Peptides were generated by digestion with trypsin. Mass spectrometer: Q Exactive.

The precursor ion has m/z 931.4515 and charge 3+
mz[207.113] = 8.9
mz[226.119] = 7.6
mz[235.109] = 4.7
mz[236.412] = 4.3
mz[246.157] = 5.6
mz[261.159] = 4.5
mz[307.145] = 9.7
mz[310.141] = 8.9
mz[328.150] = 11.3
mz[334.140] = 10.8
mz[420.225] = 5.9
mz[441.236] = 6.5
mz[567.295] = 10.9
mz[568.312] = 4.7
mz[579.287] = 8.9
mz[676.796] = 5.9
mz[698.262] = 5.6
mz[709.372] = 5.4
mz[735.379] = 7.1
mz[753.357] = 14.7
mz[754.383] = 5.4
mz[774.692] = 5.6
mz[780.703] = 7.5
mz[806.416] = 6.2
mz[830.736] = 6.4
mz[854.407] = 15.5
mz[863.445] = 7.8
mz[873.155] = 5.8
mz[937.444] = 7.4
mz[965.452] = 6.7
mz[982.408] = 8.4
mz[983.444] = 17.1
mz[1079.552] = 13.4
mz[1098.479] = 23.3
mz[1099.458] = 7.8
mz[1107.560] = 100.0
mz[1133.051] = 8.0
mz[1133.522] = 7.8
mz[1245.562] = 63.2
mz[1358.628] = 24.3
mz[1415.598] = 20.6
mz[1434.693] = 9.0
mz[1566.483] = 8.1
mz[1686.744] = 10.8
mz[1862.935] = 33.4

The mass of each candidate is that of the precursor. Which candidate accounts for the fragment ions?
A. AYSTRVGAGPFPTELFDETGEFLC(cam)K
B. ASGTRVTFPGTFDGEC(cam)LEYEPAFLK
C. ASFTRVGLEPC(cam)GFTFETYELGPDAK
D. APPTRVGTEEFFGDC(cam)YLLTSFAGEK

The answer is A.

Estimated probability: 99%
Annotated peaks:
- a2, 207.11
- int(AGP), 226.12
- b2, 235.11
- int(LF), 261.16
- y2, 307.15
- int(PTE-H2O), 310.14
- int(PTE), 328.15
- int(GEF), 334.14
- y3, 420.23
- int(PTEL), 441.24
- y4, 567.30
- b5, 579.29
- b7, 735.38
- y6, 753.36
- b8, 806.42
- y7, 854.41
- b9, 863.45
- y16^2+, 965.45
- y8, 983.44
- y9, 1098.48
- b11, 1107.56
- y10, 1245.56
- y11, 1358.63
- b14, 1434.69